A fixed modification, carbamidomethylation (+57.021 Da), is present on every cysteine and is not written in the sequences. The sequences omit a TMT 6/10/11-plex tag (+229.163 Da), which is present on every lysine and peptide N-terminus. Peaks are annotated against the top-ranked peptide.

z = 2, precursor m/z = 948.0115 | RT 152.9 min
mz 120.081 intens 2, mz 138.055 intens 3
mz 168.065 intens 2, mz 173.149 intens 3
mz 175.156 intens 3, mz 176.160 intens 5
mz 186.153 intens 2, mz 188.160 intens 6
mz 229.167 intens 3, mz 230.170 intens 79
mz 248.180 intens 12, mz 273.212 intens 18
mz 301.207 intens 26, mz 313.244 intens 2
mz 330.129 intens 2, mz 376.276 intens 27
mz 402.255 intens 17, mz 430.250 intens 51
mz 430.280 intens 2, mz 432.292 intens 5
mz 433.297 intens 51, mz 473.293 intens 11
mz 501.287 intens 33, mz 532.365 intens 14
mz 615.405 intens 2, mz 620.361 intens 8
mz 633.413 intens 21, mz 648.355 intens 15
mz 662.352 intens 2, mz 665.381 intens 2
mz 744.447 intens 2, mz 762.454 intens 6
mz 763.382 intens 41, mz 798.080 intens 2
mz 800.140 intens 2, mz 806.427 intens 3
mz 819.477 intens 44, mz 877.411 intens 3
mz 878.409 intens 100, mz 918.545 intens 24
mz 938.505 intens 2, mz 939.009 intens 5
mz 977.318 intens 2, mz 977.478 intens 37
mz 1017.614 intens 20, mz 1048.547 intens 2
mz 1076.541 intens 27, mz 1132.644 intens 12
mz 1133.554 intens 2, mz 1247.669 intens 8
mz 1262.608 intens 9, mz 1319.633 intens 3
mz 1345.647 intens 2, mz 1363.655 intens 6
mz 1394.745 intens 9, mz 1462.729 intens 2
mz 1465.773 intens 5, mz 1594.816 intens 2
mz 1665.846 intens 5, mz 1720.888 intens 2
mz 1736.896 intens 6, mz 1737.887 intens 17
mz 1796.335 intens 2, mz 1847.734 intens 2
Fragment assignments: 120.08: F immonium; 230.17: tag ion; 273.21: a(1); 301.21: b(1); 330.13: internal DDV; 376.28: y(1); 402.26: a(2); 430.25: b(2); 433.30: y(2); 473.29: a(3); 501.29: b(3); 532.37: y(3); 615.41: y(4)-H2O; 620.36: a(4); 633.41: y(4); 648.36: b(4); 744.45: y(5)-H2O; 762.45: y(5); 763.38: b(5); 819.48: y(6); 878.41: b(6); 918.55: y(7); 939.01: parent-H2O²⁺; 977.48: b(7); 1017.61: y(8); 1048.55: a(8); 1076.54: b(8); 1132.64: y(9); 1247.67: y(10); 1262.61: b(10); 1345.65: b(11)-H2O; 1363.66: b(11); 1394.75: y(11); 1462.73: b(12); 1465.77: y(12); 1594.82: y(13)
Interpretation: AEAFDDVVGETVGK [99%]
PTMs: only the fixed ones; Monoisotopic mass: 1894.0090 Da; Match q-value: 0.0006; Source protein: Microtubule-associated protein 4 (MAP4, P27816); Residues: 31-44; Neutral mass: 1894.008 Da; Order not fixed by the main ion series: none

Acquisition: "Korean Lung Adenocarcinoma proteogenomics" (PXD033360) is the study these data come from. This one is from Homo sapiens. The sample: material: lung tissue; clinical group: never-smoker lung adenocarcinoma without EGFR or ALK alteration; extract: tryptic peptides, high-pH reversed-phase fraction, global proteome; fraction: 3. Peptides were produced with trypsin as the protease. These are HCD spectra acquired on Q Exactive.